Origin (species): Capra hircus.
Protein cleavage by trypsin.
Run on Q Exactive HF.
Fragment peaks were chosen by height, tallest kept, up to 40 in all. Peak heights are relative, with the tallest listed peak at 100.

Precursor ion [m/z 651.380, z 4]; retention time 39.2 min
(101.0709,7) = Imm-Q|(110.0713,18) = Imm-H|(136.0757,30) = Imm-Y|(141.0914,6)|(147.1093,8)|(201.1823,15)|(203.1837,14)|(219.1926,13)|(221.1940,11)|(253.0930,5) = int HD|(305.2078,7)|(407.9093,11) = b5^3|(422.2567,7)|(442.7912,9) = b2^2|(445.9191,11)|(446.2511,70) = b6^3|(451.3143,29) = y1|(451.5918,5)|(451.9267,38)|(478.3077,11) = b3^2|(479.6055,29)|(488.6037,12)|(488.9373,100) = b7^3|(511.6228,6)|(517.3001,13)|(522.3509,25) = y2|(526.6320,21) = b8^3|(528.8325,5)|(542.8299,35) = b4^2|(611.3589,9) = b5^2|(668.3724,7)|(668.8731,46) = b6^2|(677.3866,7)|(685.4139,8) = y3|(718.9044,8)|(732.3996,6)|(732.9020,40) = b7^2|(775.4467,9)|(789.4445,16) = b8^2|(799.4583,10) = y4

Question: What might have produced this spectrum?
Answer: [+304.2054]-FK[+304.2054]AEHDQLLLNYAK[+304.2054] - 99%